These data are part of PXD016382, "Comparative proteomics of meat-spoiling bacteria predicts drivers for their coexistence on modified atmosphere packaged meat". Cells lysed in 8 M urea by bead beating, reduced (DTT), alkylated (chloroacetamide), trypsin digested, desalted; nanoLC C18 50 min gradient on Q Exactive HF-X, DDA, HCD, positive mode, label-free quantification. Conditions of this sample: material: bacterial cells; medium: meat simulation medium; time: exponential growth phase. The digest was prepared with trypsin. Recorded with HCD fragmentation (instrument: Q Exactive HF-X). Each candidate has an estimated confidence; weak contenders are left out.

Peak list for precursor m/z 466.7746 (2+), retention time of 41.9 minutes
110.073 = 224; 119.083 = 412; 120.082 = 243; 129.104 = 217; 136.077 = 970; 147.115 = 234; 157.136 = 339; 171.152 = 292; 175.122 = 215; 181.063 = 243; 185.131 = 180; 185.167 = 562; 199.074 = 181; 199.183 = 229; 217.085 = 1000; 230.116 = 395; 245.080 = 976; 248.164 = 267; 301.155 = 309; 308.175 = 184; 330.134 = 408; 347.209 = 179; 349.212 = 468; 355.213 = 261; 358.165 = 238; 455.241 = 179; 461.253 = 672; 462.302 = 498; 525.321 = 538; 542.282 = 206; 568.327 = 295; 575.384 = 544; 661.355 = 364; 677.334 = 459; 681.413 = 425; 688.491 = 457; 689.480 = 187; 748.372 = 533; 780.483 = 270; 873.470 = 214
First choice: DELIITTK (99%)
Molecular formula: C41H73N9O15 | Bonds covered: 6 of 7 | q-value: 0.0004 | Protein's organism: Leuconostoc gelidum | Order taken from the database: D1-E2
Fragment assignments: 217.085 -> a2, 245.080 -> b2, 575.384 -> y5, 462.302 -> y4, 349.212 -> y3, 248.164 -> y2, 358.165 -> b3, 147.115 -> y1, 129.104 -> y1-H2O
Another precursor seems to contribute: TQAILNAYGLHAK (3+, m/z 467.27): 230.116 -> b2, 301.155 -> b3, 355.213 -> y3, 525.321 -> y5, 873.470 -> y8